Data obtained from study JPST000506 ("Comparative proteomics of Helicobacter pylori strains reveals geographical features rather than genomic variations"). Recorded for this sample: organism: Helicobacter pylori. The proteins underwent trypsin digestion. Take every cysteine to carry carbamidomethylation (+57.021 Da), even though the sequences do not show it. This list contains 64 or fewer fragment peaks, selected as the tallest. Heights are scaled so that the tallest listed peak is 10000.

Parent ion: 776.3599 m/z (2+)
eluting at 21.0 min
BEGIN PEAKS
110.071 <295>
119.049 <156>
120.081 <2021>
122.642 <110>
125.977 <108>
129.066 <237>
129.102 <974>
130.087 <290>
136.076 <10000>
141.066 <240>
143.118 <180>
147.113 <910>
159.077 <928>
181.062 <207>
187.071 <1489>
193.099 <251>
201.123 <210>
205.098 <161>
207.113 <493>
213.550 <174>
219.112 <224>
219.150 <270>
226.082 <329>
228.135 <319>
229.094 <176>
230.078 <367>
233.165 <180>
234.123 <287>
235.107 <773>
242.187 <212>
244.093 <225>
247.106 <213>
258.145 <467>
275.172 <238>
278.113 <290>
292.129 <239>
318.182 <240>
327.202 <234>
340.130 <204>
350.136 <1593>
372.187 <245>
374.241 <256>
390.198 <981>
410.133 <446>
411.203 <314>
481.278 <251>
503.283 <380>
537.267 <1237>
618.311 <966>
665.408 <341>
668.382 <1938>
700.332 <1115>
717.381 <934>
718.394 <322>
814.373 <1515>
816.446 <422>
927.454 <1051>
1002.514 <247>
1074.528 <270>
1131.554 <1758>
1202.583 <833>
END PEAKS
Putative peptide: GEYAGFINYFNEK, 0.99
PTMs: none
Formula: C73H98N16O22
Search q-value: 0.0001
Observed mass: 1550.705 Da
Explained peaks:
136.076: immonium Y
120.081: immonium F
1131.554: y(9)
350.136: b(3)
814.373: y(6)
187.071: b(2)
537.267: y(4)
700.332: y(5)
927.454: y(7)
390.198: y(3)
129.102: y(1)-18
159.077: a(2)
147.113: y(1)
1202.583: y(10)
235.107: internal YA
207.113: internal YA-28
258.145: y(2)-18
226.082: internal NE-18
228.135: internal IN
130.087: y(1)-17
278.113: internal NY
1074.528: y(8)
372.187: y(3)-18
318.182: internal GFI
292.129: internal YAG
129.066: internal AG
244.093: internal NE
205.098: internal GF